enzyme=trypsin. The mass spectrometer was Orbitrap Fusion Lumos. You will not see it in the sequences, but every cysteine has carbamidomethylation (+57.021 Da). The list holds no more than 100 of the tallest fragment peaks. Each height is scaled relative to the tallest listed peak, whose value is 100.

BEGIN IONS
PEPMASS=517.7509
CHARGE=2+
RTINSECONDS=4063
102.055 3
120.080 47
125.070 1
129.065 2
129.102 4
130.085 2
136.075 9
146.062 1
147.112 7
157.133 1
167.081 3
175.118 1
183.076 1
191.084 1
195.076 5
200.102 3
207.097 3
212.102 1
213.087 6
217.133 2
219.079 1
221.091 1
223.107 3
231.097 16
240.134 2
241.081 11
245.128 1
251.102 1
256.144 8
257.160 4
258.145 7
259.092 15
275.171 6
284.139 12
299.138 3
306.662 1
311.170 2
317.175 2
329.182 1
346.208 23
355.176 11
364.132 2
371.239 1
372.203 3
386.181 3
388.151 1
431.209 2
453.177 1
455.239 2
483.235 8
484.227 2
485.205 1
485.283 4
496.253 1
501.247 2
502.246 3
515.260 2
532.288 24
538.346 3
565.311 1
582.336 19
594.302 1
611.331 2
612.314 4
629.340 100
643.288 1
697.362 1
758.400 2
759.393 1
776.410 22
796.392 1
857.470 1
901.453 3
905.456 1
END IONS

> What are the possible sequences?
EEFPWAQK
Estimated confidence: 0.99
Next best: nothing close

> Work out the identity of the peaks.
147.112 y1 +K; 275.171 y2 +Q; 346.208 y3 +A; 532.288 y4 +W; 629.340 y5 +P; 776.410 y6 +F; 905.456 y7 +E; 259.092 b2 +EE; 129.102 y1-18; 130.085 y1-17; 257.160 y2-18; 258.145 y2-17; 329.182 y3-17; 515.260 y4-17; 612.314 y5-17; 306.662 y5-17^2+; 241.081 b2-18; 388.151 b3-18; 485.205 b4-18; 102.055 a1; 231.097 a2; 200.102 AQ internal; 217.133 FP-28 internal; 245.128 FP internal; 256.144 PW-28 internal; 284.139 PW internal; 355.176 PWA internal; 386.181 WAQ internal; 431.209 FPW internal; 483.235 PWAQ internal; 502.246 FPWA internal; 120.080 imm(F)

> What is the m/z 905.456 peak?
Peak at m/z 905.456, assigned y7: the last 7 residues (EFPWAQK), charge 1+.